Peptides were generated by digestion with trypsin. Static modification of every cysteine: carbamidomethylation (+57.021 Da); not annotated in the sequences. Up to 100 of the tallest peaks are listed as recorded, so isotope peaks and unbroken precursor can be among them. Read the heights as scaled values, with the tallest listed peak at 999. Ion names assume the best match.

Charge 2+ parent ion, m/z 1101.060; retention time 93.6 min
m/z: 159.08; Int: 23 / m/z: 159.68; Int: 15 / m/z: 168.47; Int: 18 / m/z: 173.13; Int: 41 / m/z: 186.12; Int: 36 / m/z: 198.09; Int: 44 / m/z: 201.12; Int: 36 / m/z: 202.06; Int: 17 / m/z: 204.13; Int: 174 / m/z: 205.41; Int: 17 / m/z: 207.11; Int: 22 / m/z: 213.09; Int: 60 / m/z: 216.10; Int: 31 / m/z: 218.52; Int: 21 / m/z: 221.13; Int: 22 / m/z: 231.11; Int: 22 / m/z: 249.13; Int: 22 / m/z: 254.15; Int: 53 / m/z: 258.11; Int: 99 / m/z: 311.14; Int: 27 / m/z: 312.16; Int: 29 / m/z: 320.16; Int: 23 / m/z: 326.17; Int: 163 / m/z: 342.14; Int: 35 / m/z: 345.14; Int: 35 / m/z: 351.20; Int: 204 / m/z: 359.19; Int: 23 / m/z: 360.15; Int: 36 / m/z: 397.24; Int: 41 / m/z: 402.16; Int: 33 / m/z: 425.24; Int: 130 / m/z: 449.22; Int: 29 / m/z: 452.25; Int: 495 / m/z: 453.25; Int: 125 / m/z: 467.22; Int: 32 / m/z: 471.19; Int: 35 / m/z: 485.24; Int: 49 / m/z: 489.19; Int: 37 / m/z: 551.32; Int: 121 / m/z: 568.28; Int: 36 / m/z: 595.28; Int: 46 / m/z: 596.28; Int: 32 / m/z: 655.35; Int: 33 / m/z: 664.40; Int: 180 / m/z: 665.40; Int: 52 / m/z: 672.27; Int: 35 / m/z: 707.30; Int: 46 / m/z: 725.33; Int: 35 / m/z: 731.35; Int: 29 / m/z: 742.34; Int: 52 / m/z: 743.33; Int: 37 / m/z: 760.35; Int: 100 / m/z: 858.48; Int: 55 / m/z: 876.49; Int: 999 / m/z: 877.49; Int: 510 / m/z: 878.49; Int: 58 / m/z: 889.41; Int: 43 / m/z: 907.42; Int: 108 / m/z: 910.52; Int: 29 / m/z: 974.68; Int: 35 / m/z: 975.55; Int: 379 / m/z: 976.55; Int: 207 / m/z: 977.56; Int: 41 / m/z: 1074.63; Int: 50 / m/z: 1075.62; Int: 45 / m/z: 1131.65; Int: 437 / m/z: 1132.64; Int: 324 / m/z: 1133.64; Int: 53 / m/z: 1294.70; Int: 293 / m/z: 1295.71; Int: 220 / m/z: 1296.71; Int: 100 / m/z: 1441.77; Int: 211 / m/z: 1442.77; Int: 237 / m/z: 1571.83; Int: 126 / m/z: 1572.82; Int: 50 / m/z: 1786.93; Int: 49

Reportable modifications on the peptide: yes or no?
No.

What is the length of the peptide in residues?
Residue count: 21.

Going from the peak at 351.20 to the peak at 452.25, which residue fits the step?
Observed difference: 101.05. Matching residue: threonine (T). Residue mass: 101.05.

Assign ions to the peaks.
y2: 204.13
y3: 351.20
y4: 452.25
y5: 551.32
y6: 664.40
y8: 876.49
y9: 975.55
y10: 1074.63
y11: 1131.65
y12: 1294.70
y13: 1441.77
b2: 159.08
b4: 359.19
b8: 760.35
b9: 907.42
y2-H2O: 186.12
y8-H2O: 858.48
b3-H2O: 254.15
b6-H2O: 485.24
b8-H2O: 742.34
b8-NH3: 743.33
b9-H2O: 889.41
SL-CO internal: 173.13
SQ-H2O internal: 198.09
SL internal: 201.12
PD internal: 213.09
SQ internal: 216.10
TF-CO internal: 221.13
TF-H2O internal: 231.11
TF internal: 249.13
QE internal: 258.11
FY internal: 311.14
VPD internal: 312.16
YGV internal: 320.16
PDL internal: 326.17
SQE internal: 345.14
SGSQ internal: 360.15
GSQE internal: 402.16
VPDL internal: 425.24
FYGV internal: 467.22
y4 13C: 453.25
y6 13C: 665.40
y8 13C: 877.49
y8 13C2: 878.49
y9 13C: 976.55
y9 13C2: 977.56
y10 13C: 1075.62
y11 13C: 1132.64
y11 13C2: 1133.64
y12 13C: 1295.71
y12 13C2: 1296.71
y13 13C: 1442.77

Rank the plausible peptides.
ASLSGSQEFYGVVPDLVTFGK - high

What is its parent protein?
Glutamate-1-semialdehyde 2,1-aminomutase (hemL, P56115, Helicobacter pylori), residues 245 to 265.

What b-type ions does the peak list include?
b2, b4, b8 and b9.

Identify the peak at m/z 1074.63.
The signal at m/z 1074.63 is annotated y10: the last 10 residues (VVPDLVTFGK), charge 1+.